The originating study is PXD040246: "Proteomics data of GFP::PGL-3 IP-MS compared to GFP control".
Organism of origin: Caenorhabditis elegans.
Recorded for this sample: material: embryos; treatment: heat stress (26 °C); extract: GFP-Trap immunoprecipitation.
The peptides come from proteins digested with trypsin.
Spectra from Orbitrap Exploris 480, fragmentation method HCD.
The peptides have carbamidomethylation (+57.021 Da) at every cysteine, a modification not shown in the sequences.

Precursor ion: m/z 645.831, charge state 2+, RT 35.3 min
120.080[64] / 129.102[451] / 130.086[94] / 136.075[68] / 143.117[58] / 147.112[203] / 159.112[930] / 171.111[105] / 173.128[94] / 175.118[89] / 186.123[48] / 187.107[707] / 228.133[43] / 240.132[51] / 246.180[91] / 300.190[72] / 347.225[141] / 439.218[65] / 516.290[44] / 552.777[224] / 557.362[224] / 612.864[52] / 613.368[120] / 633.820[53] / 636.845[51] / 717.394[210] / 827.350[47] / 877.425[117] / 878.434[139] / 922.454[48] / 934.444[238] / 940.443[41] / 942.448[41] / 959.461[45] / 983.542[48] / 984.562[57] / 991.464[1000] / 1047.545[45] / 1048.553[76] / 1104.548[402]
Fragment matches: y_1-H2O at 129.10, y_1-NH3 at 130.09, internal LG-CO at 143.12, y_1 at 147.11, a_2 at 159.11, internal LG at 171.11, b_2 at 187.11, internal LGG at 228.13, y_2 at 246.18, b_3 at 300.19, y_3 at 347.23, y_7^2 at 439.22, y_10^2 at 552.78, y_5 at 557.36, y_6 at 717.39, y_7 at 877.43, y_8 at 934.44, y_9 at 991.46, y_10 at 1104.55
Proposed sequence: SVLGGCCPLTVK (0.99)
Formula: C54H95N15O17S2
Monoisotopic mass: 1289.6472 Da
Backbone bonds with an ion: 9 of 11
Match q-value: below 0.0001
Protein match: tRNA-dihydrouridine(47) synthase [NAD(P)(+)] (CELE_Y37E11B.5, Q9TYN2)
Taxon: Caenorhabditis elegans
Observed mass: 1289.647 Da
Order not fixed by the main ion series: S1-V2, P8-L9